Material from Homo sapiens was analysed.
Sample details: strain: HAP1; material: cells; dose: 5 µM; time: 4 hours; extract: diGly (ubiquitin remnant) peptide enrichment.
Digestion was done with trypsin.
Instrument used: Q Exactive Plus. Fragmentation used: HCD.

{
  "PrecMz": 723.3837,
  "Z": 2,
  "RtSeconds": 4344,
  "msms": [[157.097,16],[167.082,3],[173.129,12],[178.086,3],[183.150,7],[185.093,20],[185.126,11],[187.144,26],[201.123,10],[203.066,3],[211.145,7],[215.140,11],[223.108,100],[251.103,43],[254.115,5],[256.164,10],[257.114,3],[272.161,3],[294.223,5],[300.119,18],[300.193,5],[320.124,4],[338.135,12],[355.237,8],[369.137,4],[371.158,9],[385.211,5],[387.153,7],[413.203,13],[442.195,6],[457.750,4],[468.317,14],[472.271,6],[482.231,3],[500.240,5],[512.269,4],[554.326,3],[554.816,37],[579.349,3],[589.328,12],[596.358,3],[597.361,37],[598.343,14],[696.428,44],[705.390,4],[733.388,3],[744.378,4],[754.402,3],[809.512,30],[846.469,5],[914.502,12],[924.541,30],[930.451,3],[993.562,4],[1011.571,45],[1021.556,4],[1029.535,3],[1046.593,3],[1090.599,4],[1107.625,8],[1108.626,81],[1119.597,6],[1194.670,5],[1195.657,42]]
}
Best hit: SYSPSDLVELVAR(+10) (firm, 99%)
PTMs: a heavy SILAC label on R13
Elemental formula: C57[13C]6H102N12[15N]4O22
Calculated mass: 1444.7437 Da
Precursor error: +6.3 ppm
Explained intensity: 74%
Bonds covered: 11 of 12
Source protein: Elongator complex protein 3 (ELP3, Q9H9T3)
Protein positions: 339-351
Species: Homo sapiens
Observed mass: 1444.753 Da
Order not shown by the fragments: S1-Y2
Peaks accounted for: 223.108 (a2), 1108.626 (y10), 1011.571 (y9), 696.428 (y6), 251.103 (b2), 1195.657 (y11), 597.361 (y5), 554.816 (y10²⁺), 809.512 (y7), 924.541 (y8), 185.093 (SP internal), 300.119 (PSD internal), 157.097 (SP-CO internal), 468.317 (y4), 413.203 (PSDL internal), 338.135 (b3), 589.328 (y11-H2O²⁺), 185.126 (y1), 256.164 (y2), 355.237 (y3), 387.153 (SPSD internal), 993.562 (y9-H2O), 512.269 (PSDLV internal), 320.124 (b3-H2O), 203.066 (SD internal), 167.082 (SP-H2O internal), 579.349 (y5-H2O)